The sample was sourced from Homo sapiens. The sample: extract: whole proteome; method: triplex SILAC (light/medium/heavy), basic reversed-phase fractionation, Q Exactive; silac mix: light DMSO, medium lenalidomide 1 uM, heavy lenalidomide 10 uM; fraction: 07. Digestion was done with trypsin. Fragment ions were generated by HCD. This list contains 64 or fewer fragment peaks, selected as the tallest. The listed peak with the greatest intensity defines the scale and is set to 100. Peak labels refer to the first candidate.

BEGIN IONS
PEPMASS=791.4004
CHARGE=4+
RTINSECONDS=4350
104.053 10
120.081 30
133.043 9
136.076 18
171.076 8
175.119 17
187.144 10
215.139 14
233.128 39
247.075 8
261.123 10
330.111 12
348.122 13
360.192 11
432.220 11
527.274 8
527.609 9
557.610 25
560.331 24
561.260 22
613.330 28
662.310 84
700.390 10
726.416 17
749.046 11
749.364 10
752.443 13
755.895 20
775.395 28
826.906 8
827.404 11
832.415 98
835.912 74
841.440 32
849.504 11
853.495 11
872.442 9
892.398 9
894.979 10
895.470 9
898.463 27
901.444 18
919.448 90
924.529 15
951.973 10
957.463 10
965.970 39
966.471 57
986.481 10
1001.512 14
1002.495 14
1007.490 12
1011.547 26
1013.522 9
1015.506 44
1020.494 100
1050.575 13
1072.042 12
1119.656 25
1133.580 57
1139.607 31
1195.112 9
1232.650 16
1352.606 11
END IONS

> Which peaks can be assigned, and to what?
175.119: y1 +R, 432.220: y3 +QE, 561.260: y4 +E, 662.310: y5 +T, 775.395: y6 +I, 832.415: y7 +G, 919.448: y8 +S, 1020.494: y9 +T, 1133.580: y10 +I, 1232.650: y11 +V, 826.906: y14^2+ +C(cam)PY, 613.330: b5, 726.416: b6 +I, 841.440: b7 +D, 898.463: b8 +G, 1011.547: b9 +L, 1139.607: b10 +Q, 755.895: b13^2+ +KEN, 835.912: b14^2+ +C(cam), 557.610: b14^3+, 965.970: b16^2+ +PY, 1015.506: b17^2+ +V, 1072.042: b18^2+ +I, 901.444: y8-H2O, 1002.495: y9-H2O, 827.404: b14-NH3^2+, 957.463: b16-NH3^2+, 187.144: internal IT-CO, 215.139: internal IT, 233.128: internal PY-CO, 261.123: internal PY, 360.192: internal PYV, 133.043: imm(C(cam)), 136.076: imm(Y), 966.471: b16^2+ isotope

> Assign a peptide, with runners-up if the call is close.
RLDLDIDGLQKENC(cam)PYVITSGITEQER
How sure: 99%
Runners-up: nothing close

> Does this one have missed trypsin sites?
Missed after R1 and K11; count 2.